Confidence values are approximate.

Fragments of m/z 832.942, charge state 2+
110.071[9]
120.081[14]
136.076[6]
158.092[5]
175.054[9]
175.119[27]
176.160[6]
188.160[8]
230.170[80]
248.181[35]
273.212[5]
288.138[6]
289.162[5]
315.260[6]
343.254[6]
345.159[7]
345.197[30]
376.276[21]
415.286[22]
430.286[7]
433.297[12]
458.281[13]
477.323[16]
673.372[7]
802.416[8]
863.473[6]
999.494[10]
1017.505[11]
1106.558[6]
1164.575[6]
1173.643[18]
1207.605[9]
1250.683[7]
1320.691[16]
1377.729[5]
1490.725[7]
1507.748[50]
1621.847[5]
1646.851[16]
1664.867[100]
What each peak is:
- 175.119: y1 +R
- 863.473: y7
- 1106.558: y9 +NE
- 1207.605: y10 +T
- 1320.691: y11 +L
- 345.197: b1 +(tmt)-D
- 458.281: b2 +L
- 673.372: b4 +TN
- 802.416: b5 +E
- 1017.505: b7 +QS
- 1164.575: b8 +F
- 158.092: y1-NH3
- 999.494: b7-H2O
- 430.286: a2
- 120.081: Imm-F
- 230.170: cleaved tag
Peptide candidates:
#1 (tmt)-DLTNEQSFLNVR (prob. 99%)
Modified residues: a TMT 6/10/11-plex tag on the N-terminus; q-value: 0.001; From protein: Ras-related protein Rab-27A (RAB27A, P51159); Peptide ends: one end was not made by the enzyme; Residues whose order the peaks leave open: Q6-S7, L9-V11

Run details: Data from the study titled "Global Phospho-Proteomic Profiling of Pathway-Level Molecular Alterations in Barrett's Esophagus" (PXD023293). The sample comes from Homo sapiens. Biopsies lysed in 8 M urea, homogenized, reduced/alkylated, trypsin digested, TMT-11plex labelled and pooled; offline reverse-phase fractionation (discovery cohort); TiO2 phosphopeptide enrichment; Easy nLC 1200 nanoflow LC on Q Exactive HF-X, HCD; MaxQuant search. Conditions of this sample: material: esophageal biopsy; multiplexed: Barrett's esophagus, paired adjacent normal and non-Barrett's control biopsies. Digestion enzyme: trypsin. Measured on Q Exactive HF-X. Multiply charged fragments may be listed at their singly charged m/z, since the data were charge-deconvoluted.